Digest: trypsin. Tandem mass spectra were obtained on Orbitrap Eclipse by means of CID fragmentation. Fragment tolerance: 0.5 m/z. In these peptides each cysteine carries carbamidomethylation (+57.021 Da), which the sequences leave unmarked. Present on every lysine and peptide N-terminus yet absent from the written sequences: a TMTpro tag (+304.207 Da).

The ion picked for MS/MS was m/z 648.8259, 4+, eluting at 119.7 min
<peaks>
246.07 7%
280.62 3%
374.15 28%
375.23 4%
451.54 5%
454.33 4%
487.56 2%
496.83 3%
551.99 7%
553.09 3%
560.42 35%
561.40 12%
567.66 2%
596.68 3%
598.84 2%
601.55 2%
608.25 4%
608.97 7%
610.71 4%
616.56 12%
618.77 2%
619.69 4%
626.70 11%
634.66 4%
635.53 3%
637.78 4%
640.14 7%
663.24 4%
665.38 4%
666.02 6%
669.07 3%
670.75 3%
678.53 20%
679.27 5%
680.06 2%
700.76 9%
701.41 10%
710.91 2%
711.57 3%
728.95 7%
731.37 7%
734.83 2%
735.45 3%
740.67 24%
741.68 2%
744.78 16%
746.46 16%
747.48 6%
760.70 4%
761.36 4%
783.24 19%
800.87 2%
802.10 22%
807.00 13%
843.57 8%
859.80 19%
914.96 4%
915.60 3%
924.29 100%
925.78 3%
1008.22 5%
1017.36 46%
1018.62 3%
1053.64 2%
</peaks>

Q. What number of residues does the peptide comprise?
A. Length: 19 residues.

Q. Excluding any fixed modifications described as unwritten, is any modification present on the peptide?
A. No reportable modification.

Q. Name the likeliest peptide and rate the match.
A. YGDILHVINASDDEWWQAR
Match confidence: almost certain, 99%

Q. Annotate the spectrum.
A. 246.07 is y2; 374.15 is y3; 375.23 is y3 M+1; 560.42 is y4; 561.40 is y4 M+1; 596.68 is y9^2; 640.14 is b3; 665.38 is b9^2; 700.76 is b10^2; 744.78 is b11^2; 746.46 is y5; 747.48 is y5 M+1; 802.10 is b12^2; 859.80 is b13^2; 924.29 is b14^2; 1017.36 is b15^2

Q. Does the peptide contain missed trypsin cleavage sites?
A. It has none.

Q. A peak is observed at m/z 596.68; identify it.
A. What appears at m/z 596.68 is y9^2, namely the last 9 residues (SDDEWWQAR), charge 2+.

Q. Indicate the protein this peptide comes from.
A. Disks large homolog 2 (Dlg2, Q91XM9), residues 564 to 582 (not unique: other genes encoding it, 1).

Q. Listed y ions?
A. y2, y3, y4, y5 and y9.